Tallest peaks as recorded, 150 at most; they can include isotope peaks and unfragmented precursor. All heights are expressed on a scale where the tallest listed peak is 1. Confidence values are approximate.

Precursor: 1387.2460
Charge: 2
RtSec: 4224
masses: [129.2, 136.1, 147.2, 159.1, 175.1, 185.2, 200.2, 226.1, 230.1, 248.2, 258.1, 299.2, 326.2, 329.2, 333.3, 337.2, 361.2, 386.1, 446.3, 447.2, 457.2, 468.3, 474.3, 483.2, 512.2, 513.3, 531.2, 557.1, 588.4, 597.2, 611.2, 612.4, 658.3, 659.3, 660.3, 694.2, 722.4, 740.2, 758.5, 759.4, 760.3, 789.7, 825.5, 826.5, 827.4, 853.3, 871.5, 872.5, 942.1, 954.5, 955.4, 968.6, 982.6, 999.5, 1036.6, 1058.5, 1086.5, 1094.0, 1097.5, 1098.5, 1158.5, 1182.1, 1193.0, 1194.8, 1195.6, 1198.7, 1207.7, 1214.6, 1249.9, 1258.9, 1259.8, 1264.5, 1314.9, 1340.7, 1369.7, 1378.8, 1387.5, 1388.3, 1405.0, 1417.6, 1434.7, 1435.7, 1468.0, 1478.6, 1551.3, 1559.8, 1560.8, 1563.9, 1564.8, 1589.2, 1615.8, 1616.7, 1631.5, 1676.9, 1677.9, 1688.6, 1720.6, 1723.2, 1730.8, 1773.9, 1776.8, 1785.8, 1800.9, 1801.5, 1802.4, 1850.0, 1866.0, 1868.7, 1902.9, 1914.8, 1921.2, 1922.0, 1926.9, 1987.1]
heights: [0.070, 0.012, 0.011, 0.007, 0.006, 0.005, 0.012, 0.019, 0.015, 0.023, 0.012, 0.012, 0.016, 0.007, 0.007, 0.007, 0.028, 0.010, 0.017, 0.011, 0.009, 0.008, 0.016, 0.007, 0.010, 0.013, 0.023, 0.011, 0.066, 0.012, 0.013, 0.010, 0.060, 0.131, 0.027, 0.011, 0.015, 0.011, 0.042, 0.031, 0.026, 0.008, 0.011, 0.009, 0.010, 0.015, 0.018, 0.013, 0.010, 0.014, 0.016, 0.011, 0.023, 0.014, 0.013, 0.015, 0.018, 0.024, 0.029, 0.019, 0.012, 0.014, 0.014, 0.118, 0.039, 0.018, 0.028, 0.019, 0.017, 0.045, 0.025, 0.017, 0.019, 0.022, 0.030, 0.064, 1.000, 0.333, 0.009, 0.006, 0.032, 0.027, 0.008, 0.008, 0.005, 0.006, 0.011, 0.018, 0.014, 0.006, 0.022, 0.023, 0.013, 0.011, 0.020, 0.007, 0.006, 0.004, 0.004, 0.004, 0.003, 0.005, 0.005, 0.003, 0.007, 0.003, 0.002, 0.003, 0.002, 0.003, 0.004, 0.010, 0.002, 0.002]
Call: WAKPKELEDLEGYQNTIVAGGLITK (confidence 0.99)
Modifications: none; Precursor mass error: +2.8 ppm; Protein's organism: Mus musculus; Residues the ladder does not order: W1-A2, G12-Y13, N15-T16
Peak labels:
147.2 y1+
248.2 y2+
361.2 y3+
474.3 y4+
531.2 y5+
588.4 y6+
659.3 y7+
758.5 y8+
871.5 y9+
1086.5 y11+
1214.6 y12+
1434.7 y14+
1563.9 y15+
1676.9 y16+
1194.8 y22++
1258.9 y23++
258.1 b2+
386.1 b3+
483.2 b4+
611.2 b5+
740.2 b6+
853.3 b7+
982.6 b8+
1097.5 b9+
1559.8 b13+
129.2 y1-H2O+
457.2 y4-NH3+
513.3 y5-H2O+
722.4 b6-H2O+
825.5 a7+
136.1 Y immonium
660.3 y7+ isotope
872.5 y9+ isotope
1098.5 b9+ isotope
1435.7 y14+ isotope
1564.8 y15+ isotope

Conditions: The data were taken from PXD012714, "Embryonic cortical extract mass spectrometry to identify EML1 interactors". Source organism: Mus musculus. The study looks for proteins that interact with the heterotopia-associated microtubule-associated protein EML1 in the developing mouse cortex. Strep-YFP-EML1 or Strep-YFP control baits purified from transfected 293F cells were incubated with embryonic day 13.5 cortex lysate, and the bound proteins were identified by mass spectrometry. The sample: strain: Swiss; material: embryonic cerebral cortex lysate; time: embryonic day 13.5; extract: Strep-Tactin pull-down, on-bead tryptic digest. Digestion protease: trypsin. Spectra were recorded on Orbitrap Fusion using HCD fragmentation. The fragment scans are low resolution (about ±0.5 m/z).